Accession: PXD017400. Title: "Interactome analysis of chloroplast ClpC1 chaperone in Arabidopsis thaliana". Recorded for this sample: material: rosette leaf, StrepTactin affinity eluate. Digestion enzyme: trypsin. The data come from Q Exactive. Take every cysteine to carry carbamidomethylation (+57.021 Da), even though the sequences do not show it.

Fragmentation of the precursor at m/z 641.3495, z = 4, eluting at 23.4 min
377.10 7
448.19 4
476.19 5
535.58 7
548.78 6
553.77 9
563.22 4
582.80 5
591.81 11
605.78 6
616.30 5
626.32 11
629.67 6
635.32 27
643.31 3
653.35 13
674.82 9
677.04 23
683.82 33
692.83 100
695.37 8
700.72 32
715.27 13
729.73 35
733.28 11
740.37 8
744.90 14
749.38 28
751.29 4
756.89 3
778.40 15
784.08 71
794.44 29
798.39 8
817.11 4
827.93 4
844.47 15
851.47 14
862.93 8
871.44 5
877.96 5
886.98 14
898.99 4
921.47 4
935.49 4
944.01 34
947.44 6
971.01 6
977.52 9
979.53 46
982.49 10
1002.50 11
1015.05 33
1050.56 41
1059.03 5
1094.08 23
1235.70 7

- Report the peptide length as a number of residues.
  24 residues.

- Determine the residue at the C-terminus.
  Lysine (K).

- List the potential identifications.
  LVYSAAANASHNKGFKETNLVISK - 99%

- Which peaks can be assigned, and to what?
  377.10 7 unassigned
448.19 4 unassigned
476.19 5 unassigned
535.58 7 unassigned
548.78 6 unassigned
553.77 9 unassigned
563.22 4 unassigned
582.80 5 unassigned
591.81 11 unassigned
605.78 6 unassigned
616.30 5 unassigned
626.32 11 unassigned
629.67 6 y17+++
635.32 27 unassigned
643.31 3 unassigned
653.35 13 y18+++
674.82 9 unassigned
677.04 23 y19+++
683.82 33 unassigned
692.83 100 unassigned
695.37 8 unassigned
700.72 32 y20+++
715.27 13 unassigned
729.73 35 y21+++
733.28 11 unassigned
740.37 8 unassigned
744.90 14 unassigned
749.38 28 unassigned
751.29 4 unassigned
756.89 3 unassigned
778.40 15 unassigned
784.08 71 y22+++
794.44 29 unassigned
798.39 8 unassigned
817.11 4 y23+++
827.93 4 unassigned
844.47 15 unassigned
851.47 14 y15++
862.93 8 unassigned
871.44 5 unassigned
877.96 5 unassigned
886.98 14 unassigned
898.99 4 unassigned
921.47 4 unassigned
935.49 4 y17-NH3++
944.01 34 y17++
947.44 6 unassigned
971.01 6 y18-NH3++
977.52 9 unassigned
979.53 46 y18++
982.49 10 unassigned
1002.50 11 b19++
1015.05 33 y19++
1050.56 41 y20++
1059.03 5 unassigned
1094.08 23 y21++
1235.70 7 y11